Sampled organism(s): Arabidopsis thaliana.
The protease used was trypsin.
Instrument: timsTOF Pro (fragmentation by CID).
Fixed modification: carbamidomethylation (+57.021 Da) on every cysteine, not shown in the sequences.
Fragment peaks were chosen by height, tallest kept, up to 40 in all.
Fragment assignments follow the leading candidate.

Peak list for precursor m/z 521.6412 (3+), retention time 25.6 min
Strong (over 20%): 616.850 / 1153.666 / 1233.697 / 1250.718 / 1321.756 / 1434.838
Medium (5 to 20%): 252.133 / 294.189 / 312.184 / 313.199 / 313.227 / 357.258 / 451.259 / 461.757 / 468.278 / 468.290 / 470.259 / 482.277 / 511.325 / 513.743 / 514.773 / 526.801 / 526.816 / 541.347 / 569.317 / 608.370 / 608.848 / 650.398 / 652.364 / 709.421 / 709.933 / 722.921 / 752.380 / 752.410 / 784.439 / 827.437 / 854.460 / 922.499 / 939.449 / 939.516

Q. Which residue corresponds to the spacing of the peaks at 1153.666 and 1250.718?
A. The difference is 97.052, which corresponds to proline (P), residue mass 97.053.

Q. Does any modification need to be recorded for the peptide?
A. Negative.

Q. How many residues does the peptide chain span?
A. Residue count: 14.

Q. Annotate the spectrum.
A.
468.278  y3
939.516  y8
470.259  y8++
526.801  y9++
1153.666  y10
1250.718  y11
1321.756  y12
1434.838  y13
313.227  b3
511.325  b5
616.850  b12++
451.259  y3-NH3
752.380  y6-NH3
922.499  y8-NH3
652.364  y12-H2O++

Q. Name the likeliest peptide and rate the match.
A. KLAPTIGISVDHRR - 0.99